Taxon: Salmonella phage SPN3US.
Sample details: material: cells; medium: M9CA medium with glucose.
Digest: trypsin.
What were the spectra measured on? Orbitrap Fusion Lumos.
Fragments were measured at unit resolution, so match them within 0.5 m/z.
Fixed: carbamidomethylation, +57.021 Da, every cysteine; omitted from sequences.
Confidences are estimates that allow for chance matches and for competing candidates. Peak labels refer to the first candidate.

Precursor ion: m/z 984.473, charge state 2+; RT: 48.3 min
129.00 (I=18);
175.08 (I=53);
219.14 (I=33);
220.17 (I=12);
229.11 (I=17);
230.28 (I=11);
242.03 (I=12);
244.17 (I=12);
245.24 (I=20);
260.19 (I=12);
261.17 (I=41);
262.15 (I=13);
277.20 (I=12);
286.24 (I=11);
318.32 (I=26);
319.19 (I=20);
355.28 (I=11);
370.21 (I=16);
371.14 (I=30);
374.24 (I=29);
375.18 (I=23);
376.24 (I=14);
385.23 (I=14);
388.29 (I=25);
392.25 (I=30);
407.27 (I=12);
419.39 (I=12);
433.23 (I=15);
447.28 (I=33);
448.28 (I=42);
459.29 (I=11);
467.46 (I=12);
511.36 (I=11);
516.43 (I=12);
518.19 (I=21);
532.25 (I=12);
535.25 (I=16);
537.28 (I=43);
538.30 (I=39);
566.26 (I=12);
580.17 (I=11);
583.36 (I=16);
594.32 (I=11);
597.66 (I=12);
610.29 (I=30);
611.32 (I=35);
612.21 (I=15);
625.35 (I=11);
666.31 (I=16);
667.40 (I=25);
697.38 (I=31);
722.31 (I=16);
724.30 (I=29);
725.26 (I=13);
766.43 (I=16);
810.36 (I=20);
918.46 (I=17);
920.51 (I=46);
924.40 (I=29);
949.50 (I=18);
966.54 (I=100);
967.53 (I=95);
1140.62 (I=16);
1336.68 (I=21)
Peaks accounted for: 175.08 is y1; 245.24 is b2; 374.24 is y3-H2O; 385.23 is b4-H2O; 392.25 is y3; 511.36 is y4-H2O; 583.36 is y5-NH3; 697.38 is y6; 810.36 is y7; 924.40 is y8; 1140.62 is y10 or b11-H2O; 1336.68 is y12
Peptide call: MLSATQPVSENLPAHGCR (high)
Elemental formula: C81H134N26O27S2
Calculated mass: 1966.9353 Da
Neutral mass: 1966.931 Da